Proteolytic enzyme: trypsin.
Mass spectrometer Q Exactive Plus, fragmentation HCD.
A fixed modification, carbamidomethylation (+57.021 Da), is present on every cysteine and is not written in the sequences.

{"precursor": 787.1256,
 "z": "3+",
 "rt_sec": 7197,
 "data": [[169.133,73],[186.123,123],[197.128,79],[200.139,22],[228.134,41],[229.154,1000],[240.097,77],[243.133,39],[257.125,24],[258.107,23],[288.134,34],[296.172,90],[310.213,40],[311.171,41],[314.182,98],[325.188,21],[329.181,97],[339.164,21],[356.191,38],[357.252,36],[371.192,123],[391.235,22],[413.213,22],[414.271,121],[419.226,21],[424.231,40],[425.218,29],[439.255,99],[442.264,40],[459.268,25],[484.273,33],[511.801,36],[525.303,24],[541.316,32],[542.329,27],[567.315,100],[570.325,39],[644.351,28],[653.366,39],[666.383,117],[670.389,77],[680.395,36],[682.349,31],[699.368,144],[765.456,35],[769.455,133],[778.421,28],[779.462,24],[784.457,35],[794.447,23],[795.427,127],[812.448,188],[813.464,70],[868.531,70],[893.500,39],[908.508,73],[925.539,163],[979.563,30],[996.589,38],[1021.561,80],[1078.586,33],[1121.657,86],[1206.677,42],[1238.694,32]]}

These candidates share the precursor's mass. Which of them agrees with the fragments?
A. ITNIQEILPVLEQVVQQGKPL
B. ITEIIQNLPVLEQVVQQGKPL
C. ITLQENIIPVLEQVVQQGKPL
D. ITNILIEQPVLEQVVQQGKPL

A - ITNIQEILPVLEQVVQQGKPL. Ion types: b and y; matched: 16 for A, 12 for B, 13 for C and 13 for D.

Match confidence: firm
Annotated peaks: 186.123 = GK internal, 197.128 = b2-18, 200.139 = NI-28 internal, 228.134 = NI internal, 229.154 = y2, 240.097 = QE-18 internal, 243.133 = EI internal, 257.125 = QQ internal, 258.107 = QE internal, 310.213 = LPV internal, 311.171 = b3-18, 314.182 = QGK internal, 329.181 = b3, 356.191 = NIQ internal, 357.252 = y3, 371.192 = IQE internal, 413.213 = VQQG internal, 414.271 = y4, 439.255 = PVLE internal, 442.264 = b4, 484.273 = IQEI internal, 525.303 = y5-17, 542.329 = y5, 567.315 = PVLEQ internal, 570.325 = b5, 653.366 = y6-17, 666.383 = PVLEQV internal, 670.389 = y6, 682.349 = b6-17, 699.368 = b6, 765.456 = y14-18^2, 769.455 = y7, 784.457 = a7, 794.447 = b7-18, 795.427 = b7-17, 812.448 = b7, 868.531 = y8, 908.508 = b8-17, 925.539 = b8, 979.563 = y9-17, 996.589 = y9, 1121.657 = b10, 1238.694 = y11